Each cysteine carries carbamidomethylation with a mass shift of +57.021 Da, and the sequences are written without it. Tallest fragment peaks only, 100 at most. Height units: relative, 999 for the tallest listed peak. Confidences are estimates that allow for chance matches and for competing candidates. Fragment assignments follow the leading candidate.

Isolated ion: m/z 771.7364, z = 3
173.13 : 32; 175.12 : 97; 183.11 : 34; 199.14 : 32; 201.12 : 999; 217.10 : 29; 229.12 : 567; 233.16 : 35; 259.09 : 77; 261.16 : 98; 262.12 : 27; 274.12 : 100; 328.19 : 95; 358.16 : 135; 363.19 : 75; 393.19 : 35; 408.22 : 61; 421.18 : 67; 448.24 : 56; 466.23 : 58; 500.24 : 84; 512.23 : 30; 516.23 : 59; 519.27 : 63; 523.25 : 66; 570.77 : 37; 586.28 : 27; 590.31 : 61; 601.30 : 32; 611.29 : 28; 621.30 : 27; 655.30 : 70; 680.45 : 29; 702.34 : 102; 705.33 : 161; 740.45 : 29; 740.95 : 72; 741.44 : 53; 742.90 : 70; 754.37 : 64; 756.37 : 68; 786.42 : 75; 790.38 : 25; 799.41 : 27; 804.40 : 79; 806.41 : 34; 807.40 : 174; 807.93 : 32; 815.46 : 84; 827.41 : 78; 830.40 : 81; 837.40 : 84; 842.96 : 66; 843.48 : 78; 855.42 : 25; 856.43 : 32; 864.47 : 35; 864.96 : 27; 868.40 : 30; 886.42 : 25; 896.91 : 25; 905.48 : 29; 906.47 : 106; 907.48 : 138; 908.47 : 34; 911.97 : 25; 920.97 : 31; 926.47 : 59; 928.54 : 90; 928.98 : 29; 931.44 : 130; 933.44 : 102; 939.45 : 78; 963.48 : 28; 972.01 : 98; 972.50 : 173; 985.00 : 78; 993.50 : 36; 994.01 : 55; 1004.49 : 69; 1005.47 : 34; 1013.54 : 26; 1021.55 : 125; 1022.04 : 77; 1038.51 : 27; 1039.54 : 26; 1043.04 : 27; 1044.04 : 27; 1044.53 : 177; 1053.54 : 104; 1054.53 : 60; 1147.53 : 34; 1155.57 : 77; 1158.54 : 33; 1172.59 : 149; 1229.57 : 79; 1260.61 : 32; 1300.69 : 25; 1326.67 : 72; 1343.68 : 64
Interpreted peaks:
mz,ion
363.19,y3
601.30,y5
702.34,y6
830.40,y7
931.44,y8
466.23,y8^2
1044.53,y9
1172.59,y10
1300.69,y11
742.90,y13^2
786.42,y14^2
842.96,y15^2
972.01,y17^2
1021.55,y18^2
500.24,b4
907.48,b16^2
1155.57,y10-NH3
963.48,y17-NH3^2
358.16,int. VEE
972.50,y17^2+i
Likeliest peptide: [Carbamyl]-DIVEELSALKQLTQTTHTDK (80%) / DIVEELSALK[Carbamyl]QLTQTTHTDK (20%)
These differ only in where the modification sits.
Protein match: Proliferation marker protein Ki-67 (MKI67, P46013); Residues: 2129-2148; Protein's organism: Homo sapiens; Measured neutral mass: 2312.187 Da

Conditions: The biological material was derived from Homo sapiens. Recorded for this sample: strain: LoVo. Proteolysis was carried out with trypsin. Fragmented using HCD.